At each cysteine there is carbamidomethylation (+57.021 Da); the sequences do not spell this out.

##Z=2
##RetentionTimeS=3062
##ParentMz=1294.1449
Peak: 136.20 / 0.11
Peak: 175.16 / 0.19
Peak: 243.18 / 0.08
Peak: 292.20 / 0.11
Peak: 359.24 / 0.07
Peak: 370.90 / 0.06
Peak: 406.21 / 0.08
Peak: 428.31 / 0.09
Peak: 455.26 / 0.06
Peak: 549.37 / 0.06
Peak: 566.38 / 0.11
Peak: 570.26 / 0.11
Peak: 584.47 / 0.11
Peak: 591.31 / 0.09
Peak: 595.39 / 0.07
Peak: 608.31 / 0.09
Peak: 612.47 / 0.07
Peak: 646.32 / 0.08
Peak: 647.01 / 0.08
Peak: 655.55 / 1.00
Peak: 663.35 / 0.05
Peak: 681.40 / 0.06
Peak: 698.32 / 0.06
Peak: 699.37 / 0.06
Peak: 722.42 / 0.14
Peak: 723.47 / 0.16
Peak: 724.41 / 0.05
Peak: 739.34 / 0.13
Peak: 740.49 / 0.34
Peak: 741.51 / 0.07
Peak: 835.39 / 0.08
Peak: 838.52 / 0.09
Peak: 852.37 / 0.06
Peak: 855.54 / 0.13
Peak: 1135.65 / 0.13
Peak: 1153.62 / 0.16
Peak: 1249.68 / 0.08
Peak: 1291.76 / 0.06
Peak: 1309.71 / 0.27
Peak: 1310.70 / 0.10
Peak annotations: imm. Y 136.20; y1 or a2 175.16; b5-NH3 591.31; y5-NH3 595.39; b5 608.31; y5 612.47; y11-H2O^2 646.32; y11^2 655.55; y6-H2O or b6-NH3 722.42; y6-NH3 723.47; y6-NH3 isotope 724.41; b6 739.34; y6 740.49; y6 isotope 741.51; b7-NH3 835.39; y7-NH3 838.52; b7 852.37; y7 855.54; a10 1135.65; y21-H2O^2 1249.68; y11-H2O 1291.76; y11 1309.71; y11 isotope 1310.70
Possible sequences: {"AMYQNMLVVIDPNQDDQPALRR": "90%"}
Elemental formula: C110H179N33O35S2
Monoisotopic mass: 2586.2683 Da
Matched intensity: 72%
Backbone bonds with an ion: 7 of 21
Protein match: Universal stress protein E (uspE, P0AAC2)
Taxon: Escherichia coli
Neutral mass: 2586.275 Da
Order not fixed by the main ion series: A1-N5, V8-D11, P12-D15, P18-R22

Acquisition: Taxon: Escherichia coli. Overnight Mueller-Hinton II broth cultures pelleted; lysis in deoxycholate buffer with heat and sonication, reduction, alkylation, acetone precipitation, trypsin digestion; nano-LC C18 90-min gradient, Orbitrap Fusion Lumos DDA, HCD with ion trap MS/MS. Sample details: material: cell pellet; medium: Mueller-Hinton II broth; time: overnight culture. Protein digestion was performed with trypsin. Mass spectrometer Orbitrap Fusion Lumos, fragmentation HCD. Fragments were measured at unit resolution, so match them within 0.5 m/z.